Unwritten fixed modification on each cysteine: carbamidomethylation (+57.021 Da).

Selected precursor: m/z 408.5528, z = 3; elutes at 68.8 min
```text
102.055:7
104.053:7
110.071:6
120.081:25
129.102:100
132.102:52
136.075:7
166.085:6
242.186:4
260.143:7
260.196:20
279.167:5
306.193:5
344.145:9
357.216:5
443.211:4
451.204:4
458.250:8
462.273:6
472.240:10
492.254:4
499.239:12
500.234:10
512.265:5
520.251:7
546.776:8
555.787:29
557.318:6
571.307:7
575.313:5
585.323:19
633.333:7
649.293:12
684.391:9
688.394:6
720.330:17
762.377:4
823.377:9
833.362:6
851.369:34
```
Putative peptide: LSRFEEAMKL
ID confidence: 99%
Mods: none | Molecular formula: C54H90N14O16S | Calculated monoisotopic mass: 1222.6380 Da | Mass error: -1.2 ppm | Share of listed intensity explained: 36% | Backbone bonds with an ion: 6 of 9 | Protein match: Guided entry of tail-anchored proteins factor CAMLG (CAMLG, P49069) | Location: 156-165 | Residues whose order the peaks leave open: R3-E5, A7-M8
Annotation:
132.102: y1
555.787: y9^2+
120.081: immonium F
260.196: y2
546.776: b9^2+
104.053: immonium M
520.251: int. SRFE
102.055: immonium E
633.333: b5
462.273: y4
512.265: y8^2+
242.186: y2-H2O
762.377: b6

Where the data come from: Derived from Homo sapiens. Recorded for this sample: material: prefrontal cortex, sarkosyl-insoluble filament extract; clinical group: FTLD-TDP type C; extract: sarkosyl-insoluble, chymotrypsin digest; fraction: 1. Digested with chymotrypsin. Setup: Q Exactive Plus, HCD.